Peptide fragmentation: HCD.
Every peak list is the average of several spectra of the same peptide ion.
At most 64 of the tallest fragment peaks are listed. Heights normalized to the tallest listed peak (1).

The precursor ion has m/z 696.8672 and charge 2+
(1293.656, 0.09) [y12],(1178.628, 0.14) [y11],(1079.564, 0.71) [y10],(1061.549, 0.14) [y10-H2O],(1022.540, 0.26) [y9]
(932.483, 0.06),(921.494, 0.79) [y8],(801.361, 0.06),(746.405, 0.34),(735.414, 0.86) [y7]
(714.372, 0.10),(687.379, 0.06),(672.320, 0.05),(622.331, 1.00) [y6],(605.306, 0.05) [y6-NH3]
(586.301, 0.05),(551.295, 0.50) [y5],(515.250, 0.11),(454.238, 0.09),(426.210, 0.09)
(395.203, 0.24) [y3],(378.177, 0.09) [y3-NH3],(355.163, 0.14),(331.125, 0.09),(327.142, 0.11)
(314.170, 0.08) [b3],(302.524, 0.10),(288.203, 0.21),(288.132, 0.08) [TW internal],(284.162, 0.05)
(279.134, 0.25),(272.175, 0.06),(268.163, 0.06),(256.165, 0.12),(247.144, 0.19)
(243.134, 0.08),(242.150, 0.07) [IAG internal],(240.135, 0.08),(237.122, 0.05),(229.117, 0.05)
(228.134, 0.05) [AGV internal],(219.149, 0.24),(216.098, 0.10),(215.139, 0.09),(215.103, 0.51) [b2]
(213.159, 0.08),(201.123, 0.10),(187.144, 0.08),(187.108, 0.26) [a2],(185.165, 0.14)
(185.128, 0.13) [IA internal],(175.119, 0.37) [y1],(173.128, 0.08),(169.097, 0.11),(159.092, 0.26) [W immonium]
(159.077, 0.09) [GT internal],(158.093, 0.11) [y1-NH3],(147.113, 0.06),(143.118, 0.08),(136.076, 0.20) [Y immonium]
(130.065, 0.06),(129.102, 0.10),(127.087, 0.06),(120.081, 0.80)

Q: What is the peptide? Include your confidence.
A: {"VDVGTWIAGVGYR": 0.99}